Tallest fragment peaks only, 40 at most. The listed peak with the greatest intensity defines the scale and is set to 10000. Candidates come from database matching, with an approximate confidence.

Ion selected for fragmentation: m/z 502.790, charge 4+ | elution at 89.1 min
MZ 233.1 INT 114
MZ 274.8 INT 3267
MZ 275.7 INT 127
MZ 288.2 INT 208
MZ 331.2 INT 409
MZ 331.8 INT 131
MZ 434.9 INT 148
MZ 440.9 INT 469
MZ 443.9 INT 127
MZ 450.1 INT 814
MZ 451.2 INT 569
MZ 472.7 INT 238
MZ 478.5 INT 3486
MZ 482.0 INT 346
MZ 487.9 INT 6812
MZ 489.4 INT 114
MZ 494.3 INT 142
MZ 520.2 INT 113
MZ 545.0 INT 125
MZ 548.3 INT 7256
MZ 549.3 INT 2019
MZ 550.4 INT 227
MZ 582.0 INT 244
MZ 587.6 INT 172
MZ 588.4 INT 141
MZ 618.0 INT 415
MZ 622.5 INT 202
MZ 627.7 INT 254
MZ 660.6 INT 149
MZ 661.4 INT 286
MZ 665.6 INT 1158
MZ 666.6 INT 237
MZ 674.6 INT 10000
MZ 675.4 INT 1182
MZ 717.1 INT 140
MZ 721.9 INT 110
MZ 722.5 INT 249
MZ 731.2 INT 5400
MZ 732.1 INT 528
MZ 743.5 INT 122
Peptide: KLFLLEHHDTIIPYLR [90%]
Monoisotopic mass: 2007.1306 Da
Bonds covered: 4 of 15
Protein: Lipoxygenase (KIW84_045830, A0A9D4XK01)
Stretches of unproven order: K1-T10, P13-Y14, L15-R16
Peak identities:
MZ 233.1 INT 114 ?
MZ 274.8 INT 3267 y4^2
MZ 275.7 INT 127 ?
MZ 288.2 INT 208 y2
MZ 331.2 INT 409 y5^2
MZ 331.8 INT 131 ?
MZ 434.9 INT 148 ?
MZ 440.9 INT 469 ?
MZ 443.9 INT 127 ?
MZ 450.1 INT 814 b11^3
MZ 451.2 INT 569 ?
MZ 472.7 INT 238 ?
MZ 478.5 INT 3486 ?
MZ 482.0 INT 346 ?
MZ 487.9 INT 6812 b12^3
MZ 489.4 INT 114 ?
MZ 494.3 INT 142 ?
MZ 520.2 INT 113 ?
MZ 545.0 INT 125 ?
MZ 548.3 INT 7256 y4
MZ 549.3 INT 2019 y4 iso1
MZ 550.4 INT 227 ?
MZ 582.0 INT 244 ?
MZ 587.6 INT 172 ?
MZ 588.4 INT 141 ?
MZ 618.0 INT 415 b10^2
MZ 622.5 INT 202 ?
MZ 627.7 INT 254 ?
MZ 660.6 INT 149 ?
MZ 661.4 INT 286 y5
MZ 665.6 INT 1158 b11-H2O^2
MZ 666.6 INT 237 ?
MZ 674.6 INT 10000 b11^2
MZ 675.4 INT 1182 ?
MZ 717.1 INT 140 ?
MZ 721.9 INT 110 ?
MZ 722.5 INT 249 ?
MZ 731.2 INT 5400 b12^2
MZ 732.1 INT 528 ?
MZ 743.5 INT 122 ?

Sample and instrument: The sample originates from Lathyrus oleraceus. Conditions of this sample: strain: k-3358 (low responsive); material: root; treatment: non-inoculated control; time: 4 weeks growth; medium: non-sterile soil. Cleaved with trypsin. Instrument used: LTQ Orbitrap. Fragmentation used: CID. Fragment m/z values are accurate only to about 0.5.